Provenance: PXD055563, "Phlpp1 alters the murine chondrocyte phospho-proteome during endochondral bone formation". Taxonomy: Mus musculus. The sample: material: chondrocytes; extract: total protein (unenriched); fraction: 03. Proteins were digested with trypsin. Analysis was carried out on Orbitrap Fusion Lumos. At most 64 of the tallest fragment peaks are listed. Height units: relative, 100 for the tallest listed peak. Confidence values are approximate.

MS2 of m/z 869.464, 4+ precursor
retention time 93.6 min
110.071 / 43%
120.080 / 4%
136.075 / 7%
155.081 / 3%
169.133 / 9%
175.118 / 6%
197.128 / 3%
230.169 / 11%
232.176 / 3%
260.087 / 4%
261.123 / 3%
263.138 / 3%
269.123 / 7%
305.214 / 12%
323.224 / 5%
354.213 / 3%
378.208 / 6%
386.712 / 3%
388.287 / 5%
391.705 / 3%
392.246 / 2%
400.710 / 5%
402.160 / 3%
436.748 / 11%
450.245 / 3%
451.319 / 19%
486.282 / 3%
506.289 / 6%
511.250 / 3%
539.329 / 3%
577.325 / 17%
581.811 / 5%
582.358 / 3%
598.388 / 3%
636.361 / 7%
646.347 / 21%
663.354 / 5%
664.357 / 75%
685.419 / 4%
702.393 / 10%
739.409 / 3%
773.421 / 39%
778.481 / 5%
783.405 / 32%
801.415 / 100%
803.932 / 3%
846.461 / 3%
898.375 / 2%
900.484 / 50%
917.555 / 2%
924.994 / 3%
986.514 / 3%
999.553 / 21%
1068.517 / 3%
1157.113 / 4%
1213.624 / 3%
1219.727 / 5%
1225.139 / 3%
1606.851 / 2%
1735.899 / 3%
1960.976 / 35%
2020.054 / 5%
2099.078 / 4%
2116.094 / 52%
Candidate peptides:
#1 [TMTpro]-SNASHVVYPVPGNLEEEEWVRPVMK[TMTpro] (0.99)
Mods: a TMTpro tag on the N-terminus and a TMTpro tag on K25
Monoisotopic mass: 3473.8263 Da
Share of listed intensity explained: 72%
Bond coverage: 17 of 24
Fragment ions: 801.42 [b5], 664.36 [b4], 900.48 [b6], 110.07 [imm H], 773.42 [a5], 783.41 [b5-H2O], 646.35 [b4-H2O], 999.55 [b7], 451.32 [y1], 577.33 [b3], 305.21 [intact tag], 169.13 [int(PV-CO)], 136.08 [imm Y], 636.36 [a4], 269.12 [int(PGN)], 506.29 [b2], 778.48 [y4], 581.81 [b8 2+], 2020.05 [y14], 1219.73 [y7], 2099.08 [y15-H2O], 1157.11 [y17 2+], 511.25 [int(PGNLE)], 263.14 [int(VY)], 261.12 [int(YP)], 1735.90 [y11], 197.13 [int(PV)], 155.08 [int(PG)], 924.99 [y12 2+], 803.93 [y10 2+], 582.36 [y2], 739.41 [y9 2+], 917.56 [y5-NH3], 1606.85 [y10], 392.25 [b1]